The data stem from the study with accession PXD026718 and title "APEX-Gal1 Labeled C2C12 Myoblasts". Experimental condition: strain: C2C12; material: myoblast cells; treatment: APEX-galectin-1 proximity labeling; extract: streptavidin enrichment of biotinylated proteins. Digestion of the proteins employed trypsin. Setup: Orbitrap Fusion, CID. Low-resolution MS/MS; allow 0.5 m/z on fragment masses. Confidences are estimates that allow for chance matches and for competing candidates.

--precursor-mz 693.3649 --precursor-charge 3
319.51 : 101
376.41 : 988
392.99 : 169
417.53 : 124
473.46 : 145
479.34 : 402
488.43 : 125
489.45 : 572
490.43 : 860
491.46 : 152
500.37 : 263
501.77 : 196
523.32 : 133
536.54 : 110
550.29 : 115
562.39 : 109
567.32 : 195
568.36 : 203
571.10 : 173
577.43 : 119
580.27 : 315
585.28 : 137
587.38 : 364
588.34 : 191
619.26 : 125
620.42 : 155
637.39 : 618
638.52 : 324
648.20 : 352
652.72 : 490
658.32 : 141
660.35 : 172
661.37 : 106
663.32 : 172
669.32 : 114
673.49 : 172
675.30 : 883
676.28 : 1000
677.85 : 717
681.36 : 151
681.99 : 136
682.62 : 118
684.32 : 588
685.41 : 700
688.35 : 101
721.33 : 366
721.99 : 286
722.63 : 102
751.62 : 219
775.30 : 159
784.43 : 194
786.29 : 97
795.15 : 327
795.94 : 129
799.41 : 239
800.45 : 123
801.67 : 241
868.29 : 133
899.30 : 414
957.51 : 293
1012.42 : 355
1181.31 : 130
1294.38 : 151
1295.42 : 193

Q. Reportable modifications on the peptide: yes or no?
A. Yes, modified as follows: a TMT 6/10/11-plex tag on K17.

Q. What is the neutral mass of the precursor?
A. The value is 2077.073 Da, the product of (m/z − 1.00728) and 3.

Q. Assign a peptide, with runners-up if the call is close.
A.
1. VDGTGFVVYDGALFFNK[TMT6plex] (firm)

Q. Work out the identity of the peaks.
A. 319.51 y3 2+, 376.41 y1, 392.99 y4 2+, 490.43 y2, 491.46 y2 isotope, 571.10 y8 2+, 577.43 b6, 620.42 y3-NH3, 637.39 y3, 638.52 y3 isotope, 648.20 b13 2+, 652.72 y9 2+, 658.32 b7-H2O, 676.28 b7, 721.33 b14 2+, 751.62 y11 2+, 775.30 b8, 784.43 y4, 795.15 b15 2+

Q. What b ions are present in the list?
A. b6, b7, b8, b13, b14 and b15.